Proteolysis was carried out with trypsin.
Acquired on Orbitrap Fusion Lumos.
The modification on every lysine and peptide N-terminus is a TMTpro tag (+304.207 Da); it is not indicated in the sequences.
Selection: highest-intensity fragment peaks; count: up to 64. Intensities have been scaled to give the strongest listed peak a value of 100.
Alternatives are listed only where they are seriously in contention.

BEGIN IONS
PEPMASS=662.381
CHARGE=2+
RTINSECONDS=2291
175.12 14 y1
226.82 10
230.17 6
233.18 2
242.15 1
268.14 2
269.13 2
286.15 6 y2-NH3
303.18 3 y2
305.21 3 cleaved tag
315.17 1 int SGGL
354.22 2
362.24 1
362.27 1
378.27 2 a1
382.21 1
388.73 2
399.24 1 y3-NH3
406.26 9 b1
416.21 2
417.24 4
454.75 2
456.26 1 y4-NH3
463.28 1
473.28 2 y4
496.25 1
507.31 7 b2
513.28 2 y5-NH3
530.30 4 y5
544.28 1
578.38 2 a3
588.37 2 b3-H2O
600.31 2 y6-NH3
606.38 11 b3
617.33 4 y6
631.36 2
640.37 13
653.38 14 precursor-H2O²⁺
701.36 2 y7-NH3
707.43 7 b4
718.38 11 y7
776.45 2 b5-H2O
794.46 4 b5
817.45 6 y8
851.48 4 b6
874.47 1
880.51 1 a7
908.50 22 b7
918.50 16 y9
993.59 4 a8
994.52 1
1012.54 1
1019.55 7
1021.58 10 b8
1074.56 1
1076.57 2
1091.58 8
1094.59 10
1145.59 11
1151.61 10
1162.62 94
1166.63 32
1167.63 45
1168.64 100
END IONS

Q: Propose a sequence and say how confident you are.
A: TTVTSGGLQR
P(correct): 99%

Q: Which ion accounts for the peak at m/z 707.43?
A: Peak at m/z 707.43, assigned b4: the first 4 residues (TTVT), charge 1+.